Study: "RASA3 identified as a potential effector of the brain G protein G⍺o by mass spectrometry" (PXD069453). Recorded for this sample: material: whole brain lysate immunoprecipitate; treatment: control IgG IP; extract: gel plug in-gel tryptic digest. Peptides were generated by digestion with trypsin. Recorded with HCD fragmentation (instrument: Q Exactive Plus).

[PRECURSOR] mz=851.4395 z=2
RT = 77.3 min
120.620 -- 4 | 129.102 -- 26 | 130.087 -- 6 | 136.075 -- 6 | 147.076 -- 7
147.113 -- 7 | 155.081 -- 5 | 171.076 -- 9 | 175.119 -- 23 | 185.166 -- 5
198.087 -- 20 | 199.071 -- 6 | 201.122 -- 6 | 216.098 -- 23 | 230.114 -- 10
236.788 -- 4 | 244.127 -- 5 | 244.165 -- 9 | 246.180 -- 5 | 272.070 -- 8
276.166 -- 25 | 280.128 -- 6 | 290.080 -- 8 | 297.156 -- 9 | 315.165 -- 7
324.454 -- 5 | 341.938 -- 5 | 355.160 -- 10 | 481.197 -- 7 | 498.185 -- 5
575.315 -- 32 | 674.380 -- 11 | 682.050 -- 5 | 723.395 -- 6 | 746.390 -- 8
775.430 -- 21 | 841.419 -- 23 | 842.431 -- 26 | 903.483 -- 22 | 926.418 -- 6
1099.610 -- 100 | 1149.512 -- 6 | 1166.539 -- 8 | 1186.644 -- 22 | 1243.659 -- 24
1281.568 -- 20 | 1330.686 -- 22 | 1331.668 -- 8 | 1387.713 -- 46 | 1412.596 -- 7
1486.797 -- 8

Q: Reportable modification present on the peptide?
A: The answer is no.

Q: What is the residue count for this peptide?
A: 17 amino acid residues.

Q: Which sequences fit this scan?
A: QSVGSGSPVQTVGLETR (confidence 99%)

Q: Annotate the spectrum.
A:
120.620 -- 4 n/a | 129.102 -- 26 n/a | 130.087 -- 6 n/a | 136.075 -- 6 n/a | 147.076 -- 7 n/a
147.113 -- 7 n/a | 155.081 -- 5 n/a | 171.076 -- 9 n/a | 175.119 -- 23 y1 | 185.166 -- 5 n/a
198.087 -- 20 b2-H2O | 199.071 -- 6 b2-NH3 | 201.122 -- 6 int TV | 216.098 -- 23 b2 | 230.114 -- 10 int QT
236.788 -- 4 n/a | 244.127 -- 5 int SVG | 244.165 -- 9 n/a | 246.180 -- 5 n/a | 272.070 -- 8 n/a
276.166 -- 25 y2 | 280.128 -- 6 n/a | 290.080 -- 8 n/a | 297.156 -- 9 b3-H2O | 315.165 -- 7 b3
324.454 -- 5 n/a | 341.938 -- 5 n/a | 355.160 -- 10 b4-NH3 | 481.197 -- 7 n/a | 498.185 -- 5 n/a
575.315 -- 32 y5 | 674.380 -- 11 y6 | 682.050 -- 5 n/a | 723.395 -- 6 n/a | 746.390 -- 8 n/a
775.430 -- 21 y7 | 841.419 -- 23 n/a | 842.431 -- 26 parent-H2O 2+ | 903.483 -- 22 y8 | 926.418 -- 6 n/a
1099.610 -- 100 y10 | 1149.512 -- 6 n/a | 1166.539 -- 8 n/a | 1186.644 -- 22 y11 | 1243.659 -- 24 y12
1281.568 -- 20 n/a | 1330.686 -- 22 y13 | 1331.668 -- 8 n/a | 1387.713 -- 46 y14 | 1412.596 -- 7 n/a
1486.797 -- 8 y15